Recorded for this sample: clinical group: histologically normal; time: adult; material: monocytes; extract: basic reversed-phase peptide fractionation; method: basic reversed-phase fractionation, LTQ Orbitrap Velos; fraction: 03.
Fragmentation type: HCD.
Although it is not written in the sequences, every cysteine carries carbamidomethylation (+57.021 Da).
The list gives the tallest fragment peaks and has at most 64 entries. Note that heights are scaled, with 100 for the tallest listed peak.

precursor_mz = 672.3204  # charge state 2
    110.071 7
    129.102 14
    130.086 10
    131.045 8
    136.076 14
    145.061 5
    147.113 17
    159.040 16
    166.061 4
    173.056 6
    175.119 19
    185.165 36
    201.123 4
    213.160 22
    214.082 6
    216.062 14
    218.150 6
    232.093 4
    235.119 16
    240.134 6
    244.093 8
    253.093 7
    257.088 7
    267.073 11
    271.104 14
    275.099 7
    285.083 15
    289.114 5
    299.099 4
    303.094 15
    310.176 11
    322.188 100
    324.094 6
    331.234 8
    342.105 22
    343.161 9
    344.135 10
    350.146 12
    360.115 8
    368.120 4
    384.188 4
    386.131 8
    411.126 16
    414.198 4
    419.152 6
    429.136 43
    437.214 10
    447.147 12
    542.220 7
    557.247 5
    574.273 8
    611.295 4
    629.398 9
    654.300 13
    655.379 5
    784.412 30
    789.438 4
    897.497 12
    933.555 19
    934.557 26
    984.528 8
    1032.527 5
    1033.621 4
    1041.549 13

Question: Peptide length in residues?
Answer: 12 residues in total.

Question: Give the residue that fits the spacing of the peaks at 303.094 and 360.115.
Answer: Gap 57.021: glycine (G), residue mass 57.021.

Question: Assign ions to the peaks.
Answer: imm. H at 110.071, a1 at 131.045, int. GS at 145.061, b1 at 159.040, y1 at 175.119, int. SI at 201.123, int. SGS-H2O at 214.082, b2 at 216.062, int. SGS at 232.093, int. PH at 235.119, int. HD at 253.093, a3 at 275.099, b3-H2O at 285.083, int. GSGS at 289.114, b3 at 303.094, y2 at 322.188, b4-H2O at 342.105, int. PHD at 350.146, b4 at 360.115, a5 at 419.152, b5-H2O at 429.136, y3 at 437.214, b5 at 447.147, b6-H2O at 542.220, y4-NH3 at 557.247, y4 at 574.273, y5-NH3 at 654.300, y6 at 784.412, y7 at 897.497, y8 at 984.528, y9 at 1041.549

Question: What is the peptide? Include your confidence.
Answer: [Carbamyl]-DGSGSIIPHDFR, 0.99

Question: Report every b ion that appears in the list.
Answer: b1, b2, b3, b4 and b5.

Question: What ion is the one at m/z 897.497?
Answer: That peak, m/z 897.497, is y7: the last 7 residues (IIPHDFR), charge 1+.